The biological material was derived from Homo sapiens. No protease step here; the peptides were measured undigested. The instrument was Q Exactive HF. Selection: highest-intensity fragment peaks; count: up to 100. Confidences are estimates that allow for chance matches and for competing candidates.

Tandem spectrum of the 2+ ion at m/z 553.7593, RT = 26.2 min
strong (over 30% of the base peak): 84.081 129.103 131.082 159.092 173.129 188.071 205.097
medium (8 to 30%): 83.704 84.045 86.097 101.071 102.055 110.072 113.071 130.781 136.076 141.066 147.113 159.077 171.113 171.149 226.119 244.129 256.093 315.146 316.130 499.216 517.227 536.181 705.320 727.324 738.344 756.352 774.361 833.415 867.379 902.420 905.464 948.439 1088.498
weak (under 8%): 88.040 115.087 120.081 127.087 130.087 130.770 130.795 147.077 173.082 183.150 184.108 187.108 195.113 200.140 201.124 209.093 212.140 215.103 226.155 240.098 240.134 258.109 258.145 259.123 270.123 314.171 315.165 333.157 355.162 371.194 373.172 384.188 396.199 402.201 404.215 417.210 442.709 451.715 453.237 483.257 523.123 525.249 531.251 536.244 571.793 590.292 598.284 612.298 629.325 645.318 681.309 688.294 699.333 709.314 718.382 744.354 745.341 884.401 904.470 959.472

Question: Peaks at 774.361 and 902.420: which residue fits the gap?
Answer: The observed gap, 128.059, agrees with the residue mass of glutamine (Q), 128.059.

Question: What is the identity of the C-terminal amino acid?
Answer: Tryptophan (W).

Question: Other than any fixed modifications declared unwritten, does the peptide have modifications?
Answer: Nope.

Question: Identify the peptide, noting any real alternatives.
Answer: GTDKDKEQW (prob. 99%)

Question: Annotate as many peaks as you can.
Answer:
Imm-K-NH3	84.081
Imm-W	159.092
y1	205.097
a2	131.082
b7-H2O	756.352
b2	159.077
y5	705.320
Imm-E-H2O	84.045
y2-NH3	316.130
b2-H2O	141.066
Imm-E	102.055
y2-H2O	315.146
y6	833.415
y7	948.439
b8	902.420
b3-H2O	256.093
b7	774.361
Imm-Q	101.071
b5	517.227
b5-H2O	499.216
b6	645.318
y2	333.157
y5-NH3	688.294
y4	590.292
b4-H2O	384.188
b8++	451.715
Imm-D	88.040
internal-DKE-H2O	355.162
b4	402.201
b8-H2O++	442.709
y8++	525.249
internal-DKE	373.172
y6++	417.210

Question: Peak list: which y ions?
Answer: y1, y2, y4, y5, y6, y7 and y8.

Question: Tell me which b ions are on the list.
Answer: b2, b4, b5, b6, b7 and b8.

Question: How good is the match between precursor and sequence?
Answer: The theoretical m/z is 553.7593, which gives an error of 0.0 ppm.